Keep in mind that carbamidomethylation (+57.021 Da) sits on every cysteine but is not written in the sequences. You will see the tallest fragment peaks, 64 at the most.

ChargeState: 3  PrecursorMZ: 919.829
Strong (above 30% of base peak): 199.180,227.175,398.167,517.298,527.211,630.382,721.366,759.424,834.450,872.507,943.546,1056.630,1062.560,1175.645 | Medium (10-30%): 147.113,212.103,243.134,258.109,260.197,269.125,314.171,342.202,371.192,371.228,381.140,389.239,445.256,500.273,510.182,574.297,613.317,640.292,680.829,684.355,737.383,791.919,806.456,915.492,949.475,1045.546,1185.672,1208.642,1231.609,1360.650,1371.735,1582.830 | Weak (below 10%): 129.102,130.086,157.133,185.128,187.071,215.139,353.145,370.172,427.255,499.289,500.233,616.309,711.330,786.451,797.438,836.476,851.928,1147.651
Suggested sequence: LLDPPLHEFLPNGEELALEIQELK
Certainty: secure
Other contenders: none close
Mods: none; Molecular formula: C127H201N29O39; Bonds covered: 17 of 23; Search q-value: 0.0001; From protein: Pyruvate, phosphate dikinase (GQ588_03370, A0A857DGC1); Protein's organism: Dehalobacter restrictus
Matched peaks: 129.102: y1-H2O; 130.086: y1-NH3; 147.113: y1; 157.133: int(LA-CO); 185.128: int(LA); 187.071: int(GE); 199.180: a2; 212.103: int(PN); 215.139: int(EL-CO); 227.175: b2; 243.134: int(EL); 258.109: int(QE); 260.197: y2; 269.125: int(PNG); 314.171: int(ELA); 342.202: b3; 371.192: int(EIQ); 371.228: y3-H2O; 389.239: y3; 398.167: int(PNGE); 427.255: int(ELAL); 445.256: int(PPLH); 499.289: y4-H2O; 500.233: int(EIQE); 500.273: y4-NH3; 517.298: y4; 527.211: int(PNGEE); 574.297: int(PPLHE); 630.382: y5; 640.292: int(PNGEEL); 721.366: int(PPLHEF); 759.424: y6; 786.451: b7; 791.919: y14(2+); 872.507: y7; 915.492: b8; 943.546: y8; 1056.630: y9; 1062.560: b9; 1147.651: a10; 1175.645: b10; 1185.672: y10; 1208.642: y21(2+); 1371.735: y12; 1582.830: y14

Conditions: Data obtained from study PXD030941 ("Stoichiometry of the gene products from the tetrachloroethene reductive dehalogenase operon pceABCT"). The sample material stems from Dehalobacter restrictus. The digest was prepared with trypsin. Data were collected with HCD fragmentation on Orbitrap Exploris 480.